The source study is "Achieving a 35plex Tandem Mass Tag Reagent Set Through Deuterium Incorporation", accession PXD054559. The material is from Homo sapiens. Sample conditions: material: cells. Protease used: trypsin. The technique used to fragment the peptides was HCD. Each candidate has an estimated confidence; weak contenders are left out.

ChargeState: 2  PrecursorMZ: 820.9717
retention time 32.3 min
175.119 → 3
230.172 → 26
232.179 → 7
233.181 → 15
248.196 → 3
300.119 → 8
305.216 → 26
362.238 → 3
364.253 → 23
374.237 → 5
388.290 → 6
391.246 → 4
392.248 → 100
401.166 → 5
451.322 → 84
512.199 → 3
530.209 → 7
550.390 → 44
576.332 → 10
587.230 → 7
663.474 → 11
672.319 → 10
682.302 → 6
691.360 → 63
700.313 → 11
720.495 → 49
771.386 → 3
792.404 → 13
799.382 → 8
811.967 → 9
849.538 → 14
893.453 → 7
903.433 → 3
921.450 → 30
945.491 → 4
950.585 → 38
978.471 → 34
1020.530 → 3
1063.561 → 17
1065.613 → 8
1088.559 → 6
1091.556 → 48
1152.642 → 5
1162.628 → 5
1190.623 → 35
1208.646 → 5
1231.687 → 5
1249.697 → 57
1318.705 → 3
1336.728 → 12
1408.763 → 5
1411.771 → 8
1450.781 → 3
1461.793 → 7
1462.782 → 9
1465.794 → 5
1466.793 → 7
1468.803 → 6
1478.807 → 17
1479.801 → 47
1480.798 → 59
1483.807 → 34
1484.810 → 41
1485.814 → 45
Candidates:
- (+304.21)-SPSDTEGLVK(+304.21)	99%
Modified residues: a TMTpro tag on the N-terminus and a TMTpro tag on K10; Precursor error: +0.6 ppm; Share of listed intensity explained: 63%; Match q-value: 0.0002; Protein match: Myelin protein zero-like protein 1 (MPZL1, O95297); Protein positions: 219-228; Protein's organism: Homo sapiens; Precursor neutral mass: 1639.929 Da; Order taken from the database: none
Marked peaks:
ion	m/z
int(PSD)	300.119
intact tag	305.216
a1+	364.253
b1+	392.248
int(PSDT)	401.166
y1+	451.322
int(PSDTE)	530.209
y2+	550.390
b3+	576.332
int(PSDTEG)	587.230
y3+	663.474
b4+	691.360
y4+	720.495
b5+	792.404
prec-H2O++	811.967
y5+	849.538
a6+	893.453
b6-H2O+	903.433
b6+	921.450
y6+	950.585
b7+	978.471
a8+	1063.561
y7+	1065.613
b8+	1091.556
y8+	1152.642
a9+	1162.628
b9+	1190.623
y9-H2O+	1231.687
y9+	1249.697